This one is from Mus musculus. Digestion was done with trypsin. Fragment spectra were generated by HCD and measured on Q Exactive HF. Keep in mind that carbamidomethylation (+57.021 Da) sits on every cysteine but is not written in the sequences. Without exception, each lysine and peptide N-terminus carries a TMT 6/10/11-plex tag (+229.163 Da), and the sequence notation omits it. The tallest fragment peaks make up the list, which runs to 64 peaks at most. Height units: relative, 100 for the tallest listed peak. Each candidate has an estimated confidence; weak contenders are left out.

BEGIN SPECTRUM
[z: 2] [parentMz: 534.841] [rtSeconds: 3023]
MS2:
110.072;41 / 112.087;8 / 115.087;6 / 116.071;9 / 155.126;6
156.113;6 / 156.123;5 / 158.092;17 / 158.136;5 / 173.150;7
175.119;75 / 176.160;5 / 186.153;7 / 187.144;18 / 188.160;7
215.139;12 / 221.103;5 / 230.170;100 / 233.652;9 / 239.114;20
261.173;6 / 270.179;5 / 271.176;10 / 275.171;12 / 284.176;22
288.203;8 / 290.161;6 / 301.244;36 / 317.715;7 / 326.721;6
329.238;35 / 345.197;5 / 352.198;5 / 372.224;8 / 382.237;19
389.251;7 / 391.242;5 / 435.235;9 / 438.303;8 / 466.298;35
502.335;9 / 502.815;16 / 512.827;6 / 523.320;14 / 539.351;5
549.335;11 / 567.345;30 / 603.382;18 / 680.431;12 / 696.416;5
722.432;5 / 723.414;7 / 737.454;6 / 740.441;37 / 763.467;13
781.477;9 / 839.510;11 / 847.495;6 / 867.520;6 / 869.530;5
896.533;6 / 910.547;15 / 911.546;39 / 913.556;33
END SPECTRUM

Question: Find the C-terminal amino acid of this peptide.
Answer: It is arginine (R).

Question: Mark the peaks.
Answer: 175.119 [y1], 288.203 [y2], 389.251 [y3], 502.335 [y4], 603.382 [y5], 740.441 [y6], 329.238 [b1], 466.298 [b2], 567.345 [b3], 680.431 [b4], 781.477 [b5], 391.242 [b5^2], 158.092 [y1-17], 271.176 [y2-17], 372.224 [y3-17], 722.432 [y6-18], 723.414 [y6-17], 549.335 [b3-18], 763.467 [b5-18], 382.237 [b5-18^2], 301.244 [a1], 438.303 [a2], 539.351 [a3], 187.144 [int. TL-28], 215.139 [int. TL], 221.103 [int. HT-18], 239.114 [int. HT], 352.198 [int. HTL], 110.072 [imm H], 112.087 [imm R-17], 230.170 [cleaved tag]

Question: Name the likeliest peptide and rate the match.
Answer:
- VHTLTLR, firm

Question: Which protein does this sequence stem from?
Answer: Titin (Ttn, A2ASS6), residues 14038 to 14044.

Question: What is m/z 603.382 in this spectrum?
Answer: mz=603.382; ion=y5; description=the last 5 residues (TLTLR), charge 1+